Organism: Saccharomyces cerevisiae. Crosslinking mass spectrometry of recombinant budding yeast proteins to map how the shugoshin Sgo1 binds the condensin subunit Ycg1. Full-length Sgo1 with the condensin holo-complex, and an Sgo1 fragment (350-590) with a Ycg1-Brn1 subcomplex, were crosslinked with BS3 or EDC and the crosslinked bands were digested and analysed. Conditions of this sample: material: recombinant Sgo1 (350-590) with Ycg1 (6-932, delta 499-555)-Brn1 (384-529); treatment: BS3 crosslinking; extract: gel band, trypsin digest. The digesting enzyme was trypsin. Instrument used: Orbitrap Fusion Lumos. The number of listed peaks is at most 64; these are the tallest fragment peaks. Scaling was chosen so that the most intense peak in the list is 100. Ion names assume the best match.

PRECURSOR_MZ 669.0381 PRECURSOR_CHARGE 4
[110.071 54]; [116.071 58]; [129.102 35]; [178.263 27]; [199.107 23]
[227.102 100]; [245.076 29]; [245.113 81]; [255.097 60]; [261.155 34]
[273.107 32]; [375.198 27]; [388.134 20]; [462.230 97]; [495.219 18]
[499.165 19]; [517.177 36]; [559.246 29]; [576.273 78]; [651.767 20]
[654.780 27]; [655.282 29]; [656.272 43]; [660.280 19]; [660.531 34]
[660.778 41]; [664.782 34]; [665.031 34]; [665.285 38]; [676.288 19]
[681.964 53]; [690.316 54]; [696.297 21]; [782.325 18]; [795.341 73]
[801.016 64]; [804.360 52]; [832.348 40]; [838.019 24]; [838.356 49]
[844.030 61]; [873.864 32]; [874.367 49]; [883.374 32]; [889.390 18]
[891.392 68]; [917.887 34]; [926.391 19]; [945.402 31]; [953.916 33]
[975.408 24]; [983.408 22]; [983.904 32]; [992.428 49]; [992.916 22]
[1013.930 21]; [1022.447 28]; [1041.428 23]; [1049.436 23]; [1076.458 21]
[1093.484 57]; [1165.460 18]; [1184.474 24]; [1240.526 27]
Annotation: 110.071 is Imm-H, 116.071 is a1+, 129.102 is y1-H2O+, 245.076 is ED internal, 245.113 is a2+, 255.097 is b2-H2O+, 261.155 is y2+, 273.107 is b2+, 375.198 is y3+, 388.134 is b3+, 462.230 is y4+, 495.219 is DEIH internal, 499.165 is b4-H2O+, 517.177 is b4+, 559.246 is y5-NH3+, 576.273 is y5+, 651.767 is b11-H2O++, 664.782 is p-NH3++++, 665.031 is p-NH3++++ isotope, 665.285 is p-NH3++++ 2nd isotope, 681.964 is y18+++, 690.316 is y6+, 801.016 is y21+++, 804.360 is y7+, 832.348 is b14-H2O++, 844.030 is y22+++, 874.367 is y8-NH3+, 889.390 is y16++, 891.392 is y8+, 926.391 is b16-H2O++, 945.402 is y17-NH3++, 953.916 is y17++, 975.408 is y9-NH3+, 983.408 is b17-H2O++, 983.904 is b17-NH3++, 1013.930 is y18-NH3++, 1022.447 is y18++, 1049.436 is b18++, 1076.458 is y10-NH3+, 1093.484 is y10+, 1165.460 is b10-H2O+, 1240.526 is y11+
Peptide candidates:
1. (ac)-TEDEIHEDTAHLM(ox)TTSNNNSNNK: strong, 90%
Mods: acetylation on the N-terminus and oxidation on M13 | Calculated mass: 2672.1256 Da | Mass error: -0.9 ppm | Intensity explained: 68% | Bonds covered: 16 of 22 | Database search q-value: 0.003 | Organism: Saccharomyces cerevisiae